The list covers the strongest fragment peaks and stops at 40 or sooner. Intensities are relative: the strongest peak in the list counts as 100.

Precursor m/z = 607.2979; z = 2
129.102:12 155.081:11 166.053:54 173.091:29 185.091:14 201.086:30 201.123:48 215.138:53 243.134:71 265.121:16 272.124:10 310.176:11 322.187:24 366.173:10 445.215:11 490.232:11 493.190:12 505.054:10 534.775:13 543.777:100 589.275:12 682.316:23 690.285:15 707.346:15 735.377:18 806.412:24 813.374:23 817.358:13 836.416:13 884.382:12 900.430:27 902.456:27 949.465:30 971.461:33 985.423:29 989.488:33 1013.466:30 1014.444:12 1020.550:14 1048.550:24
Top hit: IEAPIHSSNVM(ox) [secure, 99%]
Modifications: oxidation on M11; Cleavages seen: 5 of 10; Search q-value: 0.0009; Peptide ends: one end was not made by the enzyme; Order not fixed by the main ion series: I1-E2, P4-I5, H6-N9
Identified fragments:
166.053 → y1
201.123 → y2-CH4SO
215.138 → a2
243.134 → b2
265.121 → y2
690.285 → y6
900.430 → y8
949.465 → b9
971.461 → y9
1020.550 → a10
1048.550 → b10

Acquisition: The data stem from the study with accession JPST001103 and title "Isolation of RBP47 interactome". The material is from Arabidopsis thaliana. Conditions of this sample: material: leaf; extract: anti-GFP immunoprecipitate, on-bead tryptic digest. The proteins had been digested by trypsin. Mass spectrometer: LTQ Orbitrap.